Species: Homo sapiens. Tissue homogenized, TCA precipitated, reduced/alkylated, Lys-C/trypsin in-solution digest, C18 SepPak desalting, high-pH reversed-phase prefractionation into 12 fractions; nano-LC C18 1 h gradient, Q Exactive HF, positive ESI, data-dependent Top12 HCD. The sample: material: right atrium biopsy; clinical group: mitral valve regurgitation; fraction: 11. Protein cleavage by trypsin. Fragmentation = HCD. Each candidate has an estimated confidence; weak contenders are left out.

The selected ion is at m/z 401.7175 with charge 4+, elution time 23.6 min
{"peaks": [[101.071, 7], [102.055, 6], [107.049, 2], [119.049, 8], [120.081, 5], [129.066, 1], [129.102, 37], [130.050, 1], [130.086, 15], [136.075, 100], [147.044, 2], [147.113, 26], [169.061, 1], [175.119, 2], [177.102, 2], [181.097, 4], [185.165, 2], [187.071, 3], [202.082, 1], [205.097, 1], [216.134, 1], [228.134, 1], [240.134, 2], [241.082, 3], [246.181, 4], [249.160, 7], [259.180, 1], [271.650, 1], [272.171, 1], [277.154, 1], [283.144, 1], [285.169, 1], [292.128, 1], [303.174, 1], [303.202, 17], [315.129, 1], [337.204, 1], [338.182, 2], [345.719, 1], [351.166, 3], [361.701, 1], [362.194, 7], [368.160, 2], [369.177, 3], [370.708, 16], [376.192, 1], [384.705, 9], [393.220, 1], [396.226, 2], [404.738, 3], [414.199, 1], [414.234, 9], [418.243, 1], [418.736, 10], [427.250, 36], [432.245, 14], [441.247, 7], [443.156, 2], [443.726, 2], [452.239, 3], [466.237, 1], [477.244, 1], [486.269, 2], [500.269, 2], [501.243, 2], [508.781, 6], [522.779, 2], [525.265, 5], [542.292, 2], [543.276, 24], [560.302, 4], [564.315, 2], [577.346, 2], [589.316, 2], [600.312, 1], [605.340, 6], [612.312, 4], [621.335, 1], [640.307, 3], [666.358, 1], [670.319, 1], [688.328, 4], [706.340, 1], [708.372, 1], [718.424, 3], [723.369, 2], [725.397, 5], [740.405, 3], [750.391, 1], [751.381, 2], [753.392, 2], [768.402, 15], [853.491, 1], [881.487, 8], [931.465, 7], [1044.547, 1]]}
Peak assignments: 101.07 -> Q immonium, 102.06 -> E immonium, 120.08 -> F immonium, 129.10 -> y(1)-H2O, 130.09 -> y(1)-NH3, 136.08 -> Y immonium, 147.11 -> y(1), 169.06 -> internal-EG-H2O, 177.10 -> internal-GF-CO, 187.07 -> internal-EG, 205.10 -> internal-GF, 216.13 -> b(2), 246.18 -> y(2), 249.16 -> internal-YI-CO, 271.65 -> y(5)-H2O^2, 277.15 -> internal-YI, 292.13 -> internal-YQ, 303.17 -> b(6)^2, 303.20 -> y(3), 315.13 -> internal-QEG, 368.16 -> internal-GFY, 376.19 -> b(7)-NH3^2, 384.71 -> b(7)^2, 414.20 -> internal-QEGV, 414.23 -> y(4)-H2O, 432.25 -> y(4), 441.25 -> b(8)^2, 522.78 -> b(9)^2, 542.29 -> y(5)-H2O, 543.28 -> y(5)-NH3, 560.30 -> y(5), 577.35 -> a(6), 605.34 -> b(6), 666.36 -> y(11)^2, 706.34 -> y(6)-NH3, 723.37 -> y(6), 740.41 -> a(7), 750.39 -> b(7)-H2O, 751.38 -> b(7)-NH3, 768.40 -> b(7), 853.49 -> a(8), 881.49 -> b(8), 1044.55 -> b(9)
Potential peptides:
1. KSGKGFYIYQEGVK (0.99)
Molecular formula: C75H114N18O21
Theoretical neutral mass: 1602.8406 Da
Precursor mass error: +0.2 ppm
Explained intensity: 66%
Backbone bonds with an ion: 10 of 13
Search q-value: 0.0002
Protein: Trifunctional enzyme subunit alpha, mitochondrial (HADHA, P40939)
Position in protein: 631-644
Protein's organism: Homo sapiens
Neutral mass: 1602.841 Da
Order taken from the database: K1-S2, K4-F6